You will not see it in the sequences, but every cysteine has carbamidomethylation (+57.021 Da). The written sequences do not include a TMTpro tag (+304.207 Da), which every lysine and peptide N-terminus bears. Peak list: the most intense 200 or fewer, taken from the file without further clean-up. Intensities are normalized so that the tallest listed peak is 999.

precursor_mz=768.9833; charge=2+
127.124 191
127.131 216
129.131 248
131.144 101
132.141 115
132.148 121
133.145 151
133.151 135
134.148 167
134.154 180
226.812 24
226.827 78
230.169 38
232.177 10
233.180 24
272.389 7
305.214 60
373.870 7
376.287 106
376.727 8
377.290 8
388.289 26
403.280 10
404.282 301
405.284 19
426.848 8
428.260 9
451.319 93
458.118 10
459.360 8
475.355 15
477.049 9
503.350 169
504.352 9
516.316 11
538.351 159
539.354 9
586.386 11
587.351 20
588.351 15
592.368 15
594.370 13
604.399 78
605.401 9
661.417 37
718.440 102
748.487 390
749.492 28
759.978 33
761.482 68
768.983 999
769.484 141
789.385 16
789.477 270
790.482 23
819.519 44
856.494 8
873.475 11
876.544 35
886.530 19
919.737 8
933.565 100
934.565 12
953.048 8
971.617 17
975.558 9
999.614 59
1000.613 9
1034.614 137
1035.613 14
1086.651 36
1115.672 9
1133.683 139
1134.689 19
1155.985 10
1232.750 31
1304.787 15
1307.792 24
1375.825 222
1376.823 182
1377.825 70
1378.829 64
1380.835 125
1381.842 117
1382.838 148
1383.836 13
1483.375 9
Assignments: reporter ion (127.12), reporter ion (127.13), reporter ion (129.13), reporter ion (131.14), reporter ion (132.14), reporter ion (132.15), reporter ion (133.15), reporter ion (133.15), reporter ion (134.15), reporter ion (134.15), cleaved tag (305.21), a1+ (376.29), a1+ iso1 (377.29), b1+ (404.28), b1+ iso1 (405.28), y1+ (451.32), a2+ (475.36), b2+ (503.35), b2+ iso1 (504.35), y2+ (538.35), y2+ iso1 (539.35), b3-H2O+ (586.39), b3+ (604.40), b3+ iso1 (605.40), b4+ (661.42), b5+ (718.44), y4+ (748.49), y4+ iso1 (749.49), precursor-H2O++ (759.98), a6+ (761.48), precursor++ (768.98), precursor++ iso1 (769.48), b6+ (789.48), b6+ iso1 (790.48), y5+ (819.52), y6+ (876.54), b7+ (886.53), y7+ (933.57), y7+ iso1 (934.57), a8+ (971.62), b8+ (999.61), b8+ iso1 (1000.61), y8+ (1034.61), y8+ iso1 (1035.61), b9+ (1086.65), y9-H2O+ (1115.67), y9+ (1133.68), y9+ iso1 (1134.69)
Putative IDs:
  VVTGGAPISK: 0.99
Monoisotopic mass: 1535.9532 Da
Precursor error: -0.8 ppm
Share of listed intensity explained: 79%
Cleavages seen: 9 of 9
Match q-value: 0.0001
Protein match: AMP-ligase (Bd3151, Q6MIK4)
Residues: 538-547
Measured neutral mass: 1535.952 Da

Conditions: Derived from Bdellovibrio bacteriovorus HD100. Conditions of this sample: strain: HD100 and K-12 MG1655; material: cell pellet; genotype: wild type; medium: Ca/HEPES buffer. Digestion of the proteins employed trypsin. The experiment used Orbitrap Fusion Lumos as its mass spectrometer.